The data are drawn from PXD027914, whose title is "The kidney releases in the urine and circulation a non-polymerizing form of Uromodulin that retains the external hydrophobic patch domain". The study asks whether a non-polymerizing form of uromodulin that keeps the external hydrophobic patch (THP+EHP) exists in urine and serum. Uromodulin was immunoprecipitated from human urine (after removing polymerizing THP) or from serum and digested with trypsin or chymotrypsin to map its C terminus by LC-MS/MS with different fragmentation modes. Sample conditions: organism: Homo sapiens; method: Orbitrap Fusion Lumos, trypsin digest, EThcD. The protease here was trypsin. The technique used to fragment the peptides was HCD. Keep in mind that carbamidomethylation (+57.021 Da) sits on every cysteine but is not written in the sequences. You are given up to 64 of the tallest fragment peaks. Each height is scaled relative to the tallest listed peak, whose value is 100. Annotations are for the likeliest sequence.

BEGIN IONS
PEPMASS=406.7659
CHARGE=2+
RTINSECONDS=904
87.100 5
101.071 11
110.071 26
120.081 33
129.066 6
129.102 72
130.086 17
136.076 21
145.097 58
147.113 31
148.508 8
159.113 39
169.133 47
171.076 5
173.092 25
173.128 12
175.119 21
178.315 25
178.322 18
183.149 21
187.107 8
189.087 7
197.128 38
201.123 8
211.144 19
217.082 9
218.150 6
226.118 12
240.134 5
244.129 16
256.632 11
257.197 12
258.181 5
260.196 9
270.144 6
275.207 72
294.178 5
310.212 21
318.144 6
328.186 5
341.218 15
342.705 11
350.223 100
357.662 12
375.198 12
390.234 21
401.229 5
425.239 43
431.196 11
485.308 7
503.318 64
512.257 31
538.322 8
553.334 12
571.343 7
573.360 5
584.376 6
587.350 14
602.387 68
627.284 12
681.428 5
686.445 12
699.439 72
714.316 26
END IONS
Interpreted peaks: 129.102 y1-18 | 130.086 y1-17 | 147.113 y1 | 169.133 internal PV-28 | 183.149 a2 | 197.128 internal PV | 211.144 b2 | 244.129 internal DK | 257.197 y2-18 | 258.181 y2-17 | 275.207 y2 | 310.212 b3 | 328.186 internal VID | 341.218 y6-18^2 | 350.223 y6^2 | 390.234 y3 | 425.239 internal PVID | 485.308 y4-18 | 503.318 y4 | 538.322 b5 | 553.334 internal PVIDK | 584.376 y5-18 | 602.387 y5 | 681.428 y6-18 | 699.439 y6
Candidate: LPVIDKK
Conf.: 0.75
Next best: LPVLDKK, 0.25
The sequence fits with Ile and with Leu.